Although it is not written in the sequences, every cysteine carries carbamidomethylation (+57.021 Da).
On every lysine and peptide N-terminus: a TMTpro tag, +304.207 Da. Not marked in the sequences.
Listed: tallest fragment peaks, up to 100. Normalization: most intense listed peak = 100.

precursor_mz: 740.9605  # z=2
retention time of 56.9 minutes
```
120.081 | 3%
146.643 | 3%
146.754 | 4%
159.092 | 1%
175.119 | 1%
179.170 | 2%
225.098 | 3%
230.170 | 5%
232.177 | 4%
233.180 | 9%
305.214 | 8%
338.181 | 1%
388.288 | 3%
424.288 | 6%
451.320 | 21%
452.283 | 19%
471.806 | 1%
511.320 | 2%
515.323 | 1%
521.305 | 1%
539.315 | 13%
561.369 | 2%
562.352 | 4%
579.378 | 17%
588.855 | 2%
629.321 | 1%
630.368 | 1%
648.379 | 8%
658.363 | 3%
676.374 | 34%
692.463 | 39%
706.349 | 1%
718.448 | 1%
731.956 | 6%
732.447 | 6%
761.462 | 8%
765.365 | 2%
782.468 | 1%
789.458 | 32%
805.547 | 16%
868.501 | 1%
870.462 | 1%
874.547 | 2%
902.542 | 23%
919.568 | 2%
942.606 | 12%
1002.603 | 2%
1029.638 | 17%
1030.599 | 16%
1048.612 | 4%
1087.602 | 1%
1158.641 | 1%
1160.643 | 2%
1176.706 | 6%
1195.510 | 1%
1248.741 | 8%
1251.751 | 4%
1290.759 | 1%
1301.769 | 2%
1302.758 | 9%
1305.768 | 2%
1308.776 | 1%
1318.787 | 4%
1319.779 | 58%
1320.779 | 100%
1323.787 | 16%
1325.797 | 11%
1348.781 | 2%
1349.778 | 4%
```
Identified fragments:
mz,ion
451.320,y1
579.378,y2
692.463,y3
805.547,y4
942.606,y5
471.806,y5++
1029.638,y6
515.323,y6++
452.283,b1
539.315,b2
676.374,b3
789.458,b4
902.542,b5
1030.599,b6
561.369,y2-H2O
562.352,y2-NH3
521.305,b2-H2O
658.363,b3-H2O
424.288,a1
511.320,a2
648.379,a3
761.462,a4
874.547,a5
1002.603,a6
731.956,p-H2O++
732.447,p-NH3++
225.098,int SH
338.181,int SHI
120.081,immonium F
305.214,intact tag
Candidate sequences:
#1 FSHILQK | 0.99
PTMs: only the fixed ones
Formula: C57[13C]14H115N13[15N]4O16
Intensity explained: 54%
Cleavages seen: 6 of 6
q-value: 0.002
Observed mass: 1479.906 Da

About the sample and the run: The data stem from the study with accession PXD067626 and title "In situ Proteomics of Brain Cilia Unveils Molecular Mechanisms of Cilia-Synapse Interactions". The sample was obtained from Mus musculus. Experimental condition: extract: streptavidin-enriched biotinylated proteins; fraction: fraction 11. Peptides were produced with trypsin as the protease. Fragmentation used: HCD.